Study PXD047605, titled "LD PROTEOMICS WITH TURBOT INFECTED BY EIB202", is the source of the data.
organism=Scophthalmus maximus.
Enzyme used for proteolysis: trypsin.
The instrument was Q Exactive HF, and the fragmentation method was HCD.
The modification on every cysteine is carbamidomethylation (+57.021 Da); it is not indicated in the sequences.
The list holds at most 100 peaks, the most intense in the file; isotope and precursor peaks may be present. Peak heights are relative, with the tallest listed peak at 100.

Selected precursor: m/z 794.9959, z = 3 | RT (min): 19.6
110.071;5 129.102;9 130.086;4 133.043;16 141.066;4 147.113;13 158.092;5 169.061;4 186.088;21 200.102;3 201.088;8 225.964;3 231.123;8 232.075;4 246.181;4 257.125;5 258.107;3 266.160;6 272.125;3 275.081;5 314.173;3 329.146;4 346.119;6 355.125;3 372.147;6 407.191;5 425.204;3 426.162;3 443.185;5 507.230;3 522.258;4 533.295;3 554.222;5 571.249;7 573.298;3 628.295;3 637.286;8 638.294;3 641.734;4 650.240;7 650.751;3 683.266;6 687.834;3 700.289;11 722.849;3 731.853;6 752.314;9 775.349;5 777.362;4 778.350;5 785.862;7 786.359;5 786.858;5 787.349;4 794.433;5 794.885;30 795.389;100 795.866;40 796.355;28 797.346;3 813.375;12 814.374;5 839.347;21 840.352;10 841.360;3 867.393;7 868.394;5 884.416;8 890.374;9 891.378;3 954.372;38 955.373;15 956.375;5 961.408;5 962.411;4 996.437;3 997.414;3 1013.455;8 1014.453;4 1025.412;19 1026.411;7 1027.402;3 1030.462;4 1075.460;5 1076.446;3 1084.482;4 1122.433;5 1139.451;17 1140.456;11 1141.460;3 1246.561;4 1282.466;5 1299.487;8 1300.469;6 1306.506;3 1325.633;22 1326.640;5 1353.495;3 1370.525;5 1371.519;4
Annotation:
y1: 147.113
y2: 246.181
y4: 522.258
y5: 637.286
y6: 752.314
y7: 839.347
y8: 954.372
y9: 1025.412
y10: 1139.451
y11: 1299.487
y11++: 650.240
y12: 1370.525
b2: 186.088
b3: 257.125
b4: 372.147
b5: 443.185
b6: 571.249
b7: 700.289
b8: 813.375
b9: 884.416
b10: 1013.455
b11: 1084.482
y1-H2O: 129.102
y1-NH3: 130.086
y7-CH4SO: 775.349
y8-CH4SO: 890.374
y9-CH4SO: 961.408
y10-CH4SO: 1075.460
y10-NH3: 1122.433
y11-NH3: 1282.466
y11-NH3++: 641.734
y12-NH3: 1353.495
y18-H2O++: 997.414
b2-NH3: 169.061
b4-NH3: 355.125
b5-NH3: 426.162
b6-NH3: 554.222
b7-NH3: 683.266
b9-NH3: 867.393
b10-NH3: 996.437
a2: 158.092
internal AQ: 200.102
internal AE: 201.088
internal AC: 232.075
internal QE: 258.107
internal AEA: 272.125
internal CN: 275.081
internal ELA: 314.173
internal AQE: 329.146
internal ACN: 346.119
imm(C(cam)): 133.043
y5 13C: 638.294
b8 13C: 814.374
y7 13C: 840.352
y7 13C2: 841.360
b9-NH3 13C: 868.394
y8-CH4SO 13C: 891.378
y8 13C: 955.373
y8 13C2: 956.375
y9-CH4SO 13C: 962.411
b10 13C: 1014.453
y9 13C: 1026.411
y10 13C: 1140.456
y10 13C2: 1141.460
y12 13C: 1371.519
Likeliest peptide: ANADAQELAEACNADSDDM[+15.9949]EVK
Confidence: 99%
Other candidates: n/a
Error: +3.0 ppm | Share of listed intensity explained: 58% | Bonds covered: 19 of 21 | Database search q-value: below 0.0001 | Observed mass: 2381.966 Da | Stretches of unproven order: A1-N2, M19-E20